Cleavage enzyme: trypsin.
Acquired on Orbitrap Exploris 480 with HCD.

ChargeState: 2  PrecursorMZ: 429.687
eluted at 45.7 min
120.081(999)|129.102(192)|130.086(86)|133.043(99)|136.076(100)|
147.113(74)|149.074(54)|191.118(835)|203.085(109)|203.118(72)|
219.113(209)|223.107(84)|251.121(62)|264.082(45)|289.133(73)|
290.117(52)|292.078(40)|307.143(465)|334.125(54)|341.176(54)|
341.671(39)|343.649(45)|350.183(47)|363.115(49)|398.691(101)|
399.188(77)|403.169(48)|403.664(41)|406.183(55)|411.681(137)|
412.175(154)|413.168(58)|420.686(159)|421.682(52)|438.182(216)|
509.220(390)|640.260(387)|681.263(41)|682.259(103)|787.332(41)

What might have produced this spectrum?
AFMAMC(+57.02)K
Match probability: 0.99

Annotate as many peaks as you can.
147.11: y(1) +K | 307.14: y(2) +C(+57.02) | 438.18: y(3) +M | 509.22: y(4) +A | 640.26: y(5) +M | 787.33: y(6) +F | 219.11: b(2) +AF | 129.10: y(1)-H2O | 130.09: y(1)-NH3 | 289.13: y(2)-H2O | 290.12: y(2)-NH3 | 191.12: a(2) | 203.09: MA internal | 264.08: MC(+57.02)-CO internal | 292.08: MC(+57.02) internal | 334.13: MAM internal | 363.12: AMC(+57.02) internal | 120.08: imm(F) | 133.04: imm(C(cam))

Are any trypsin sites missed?
Missed cleavages: none.

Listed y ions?
y1, y2, y3, y4, y5 and y6.

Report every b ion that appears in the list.
b2.